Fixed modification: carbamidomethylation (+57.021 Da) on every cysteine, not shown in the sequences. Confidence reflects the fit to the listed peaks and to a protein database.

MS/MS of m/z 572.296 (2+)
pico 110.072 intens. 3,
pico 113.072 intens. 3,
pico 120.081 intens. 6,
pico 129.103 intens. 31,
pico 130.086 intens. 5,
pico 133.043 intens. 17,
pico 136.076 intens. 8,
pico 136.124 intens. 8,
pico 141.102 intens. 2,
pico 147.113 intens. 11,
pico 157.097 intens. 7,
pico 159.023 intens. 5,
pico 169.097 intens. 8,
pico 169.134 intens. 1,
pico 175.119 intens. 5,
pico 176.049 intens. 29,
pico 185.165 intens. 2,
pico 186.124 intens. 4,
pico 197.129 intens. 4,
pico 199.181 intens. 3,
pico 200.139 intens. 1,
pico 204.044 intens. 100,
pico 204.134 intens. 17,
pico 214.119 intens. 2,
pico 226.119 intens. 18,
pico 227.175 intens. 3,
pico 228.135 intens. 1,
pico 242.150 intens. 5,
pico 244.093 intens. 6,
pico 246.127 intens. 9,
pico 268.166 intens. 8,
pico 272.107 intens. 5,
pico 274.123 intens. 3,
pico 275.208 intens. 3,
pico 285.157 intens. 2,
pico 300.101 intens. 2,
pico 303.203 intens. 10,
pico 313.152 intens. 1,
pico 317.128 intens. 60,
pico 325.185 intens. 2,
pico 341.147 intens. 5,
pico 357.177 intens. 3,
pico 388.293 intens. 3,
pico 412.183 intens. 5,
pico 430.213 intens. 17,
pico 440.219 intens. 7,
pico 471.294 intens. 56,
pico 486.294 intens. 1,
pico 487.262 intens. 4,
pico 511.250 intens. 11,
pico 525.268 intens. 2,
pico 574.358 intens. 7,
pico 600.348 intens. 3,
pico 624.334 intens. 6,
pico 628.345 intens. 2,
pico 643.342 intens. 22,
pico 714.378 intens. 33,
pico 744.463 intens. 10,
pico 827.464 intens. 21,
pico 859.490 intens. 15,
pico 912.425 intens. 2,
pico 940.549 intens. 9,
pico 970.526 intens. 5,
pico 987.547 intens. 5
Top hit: (+43.01)-CILAGDPAVGK, probability 99%
Molecular formula: C48H82N14O16S
Bonds covered: 8 of 10
Protein match: Intraflagellar transport protein 27 homolog (IFT27, Q9BW83)
Location: 8-18
Residues the ladder does not order: G5-D6, P7-A8
Labelled peaks:
147.113 y1
204.134 y2
303.203 y3
471.294 y5
643.342 y7
714.378 y8
827.464 y9
940.549 y10
204.044 b1
317.128 b2
430.213 b3
129.103 y1-H2O
130.086 y1-NH3
186.124 y2-H2O
176.049 a1
141.102 internal-PA-CO
157.097 internal-VG
169.097 internal-PA
199.181 internal-IL-CO
227.175 internal-IL
228.135 internal-AVG
242.150 internal-LAG
244.093 internal-AGD
268.166 internal-PAV
325.185 internal-PAVG
341.147 internal-AGDP
357.177 internal-LAGD
133.043 imm C(cam)

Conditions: Sample species: Homo sapiens. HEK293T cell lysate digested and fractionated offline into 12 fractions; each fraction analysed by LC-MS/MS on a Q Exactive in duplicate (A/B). Recorded for this sample: strain: HEK293T; material: cells; method: Q Exactive, data-dependent MS/MS. The peptides come from proteins digested with trypsin. Note that fragmentation was by HCD.